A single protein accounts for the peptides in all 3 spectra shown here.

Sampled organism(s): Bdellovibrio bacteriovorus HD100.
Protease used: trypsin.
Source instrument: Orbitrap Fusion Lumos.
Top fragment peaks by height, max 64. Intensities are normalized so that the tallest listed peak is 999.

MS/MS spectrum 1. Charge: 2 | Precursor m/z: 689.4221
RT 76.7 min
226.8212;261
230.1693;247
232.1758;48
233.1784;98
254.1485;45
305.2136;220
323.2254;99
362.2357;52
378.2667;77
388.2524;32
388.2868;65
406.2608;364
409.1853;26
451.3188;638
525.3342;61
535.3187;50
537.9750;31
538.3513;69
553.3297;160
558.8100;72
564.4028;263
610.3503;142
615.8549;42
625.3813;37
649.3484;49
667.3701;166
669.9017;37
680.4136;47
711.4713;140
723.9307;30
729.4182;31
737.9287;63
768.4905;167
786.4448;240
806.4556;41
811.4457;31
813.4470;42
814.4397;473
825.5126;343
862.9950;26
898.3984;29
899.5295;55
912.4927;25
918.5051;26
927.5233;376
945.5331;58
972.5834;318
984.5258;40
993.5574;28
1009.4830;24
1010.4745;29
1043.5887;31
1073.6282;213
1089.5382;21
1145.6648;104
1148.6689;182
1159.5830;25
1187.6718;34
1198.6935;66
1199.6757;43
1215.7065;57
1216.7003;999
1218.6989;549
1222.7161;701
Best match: [TMTpro]-TFGGFLK[TMTpro]
Confidence in the match: 0.99
Identified fragments: whole tag 305.21; a1 378.27; b1 406.26; internal FGGF 409.19; y1 451.32; a2 525.33; b2-H2O 535.32; b2 553.33; y2 564.40; b3 610.35; b4 667.37; precursor-H2O++ 680.41; y3 711.47; y4 768.49; a5 786.44; b5 814.44; y5 825.51; a6 899.53; b6 927.52; y6 972.58

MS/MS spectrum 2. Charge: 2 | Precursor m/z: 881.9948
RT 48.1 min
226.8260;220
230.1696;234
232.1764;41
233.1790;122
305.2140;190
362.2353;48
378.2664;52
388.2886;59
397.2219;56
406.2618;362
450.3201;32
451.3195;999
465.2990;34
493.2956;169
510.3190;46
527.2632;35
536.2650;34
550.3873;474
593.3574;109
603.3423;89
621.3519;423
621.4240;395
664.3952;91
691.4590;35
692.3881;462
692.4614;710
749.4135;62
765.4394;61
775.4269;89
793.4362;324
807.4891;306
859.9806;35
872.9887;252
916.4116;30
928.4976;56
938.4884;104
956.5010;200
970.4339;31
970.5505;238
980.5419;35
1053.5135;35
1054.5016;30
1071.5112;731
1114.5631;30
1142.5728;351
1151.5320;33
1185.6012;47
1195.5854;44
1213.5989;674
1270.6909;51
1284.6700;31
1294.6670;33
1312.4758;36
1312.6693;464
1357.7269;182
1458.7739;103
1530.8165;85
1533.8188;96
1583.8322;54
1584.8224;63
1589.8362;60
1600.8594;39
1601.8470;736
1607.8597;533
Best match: [TMTpro]-TSQATYDAAVK[TMTpro]
Confidence in the match: 0.99
Identified fragments: whole tag 305.21; a1 378.27; b1 406.26; y1 451.32; a2 465.30; b2 493.30; y2 550.39; a3 593.36; b3-H2O 603.34; b3 621.35; y3 621.42; a4 664.40; b4 692.39; y4 692.46; a5 765.44; b5-H2O 775.43; b5 793.44; y5 807.49; precursor-H2O++ 872.99; b6-H2O 938.49; b6 956.50; y6 970.55; b7-H2O 1053.51; b7-NH3 1054.50; a8 1114.56; b8 1142.57; a9 1185.60; b9-H2O 1195.59; b9 1213.60; y9 1270.69; a10 1284.67; b10-H2O 1294.67; b10 1312.67; y10 1357.73

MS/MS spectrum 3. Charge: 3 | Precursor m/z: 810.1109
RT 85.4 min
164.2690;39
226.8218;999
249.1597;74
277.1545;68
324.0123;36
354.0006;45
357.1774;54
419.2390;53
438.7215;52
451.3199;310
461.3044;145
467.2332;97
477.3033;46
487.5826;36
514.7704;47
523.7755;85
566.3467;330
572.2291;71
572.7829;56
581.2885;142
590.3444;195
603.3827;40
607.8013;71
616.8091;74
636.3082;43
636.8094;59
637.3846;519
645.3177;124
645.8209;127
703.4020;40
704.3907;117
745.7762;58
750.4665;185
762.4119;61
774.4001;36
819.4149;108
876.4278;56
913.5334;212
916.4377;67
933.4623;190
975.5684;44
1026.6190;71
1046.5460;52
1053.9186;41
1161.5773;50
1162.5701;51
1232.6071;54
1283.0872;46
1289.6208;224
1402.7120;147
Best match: [TMTpro]-GVENDGGLDAGLIYLADK[TMTpro]
Confidence in the match: 0.99
Identified fragments: internal IY-CO 249.16; internal IY 277.15; internal GLDA 357.18; y1 451.32; b2 461.30; y2 566.35; b3 590.34; y3 637.38; b4 704.39; y4 750.47; b5 819.41; b6 876.43; y5 913.53; b7-NH3 916.44; b7 933.46; y6 1026.62; b8 1046.55; b9 1161.58; b10 1232.61; b11 1289.62; b12 1402.71

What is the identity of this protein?
Uncharacterized protein (Bd2212, Q6ML11).

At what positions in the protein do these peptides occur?
TFGGFLK (343-349), GVENDGGLDAGLIYLADK (350-367), TSQATYDAAVK (496-506).

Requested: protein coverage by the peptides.
Coverage: 36 of 995 residues, 4%.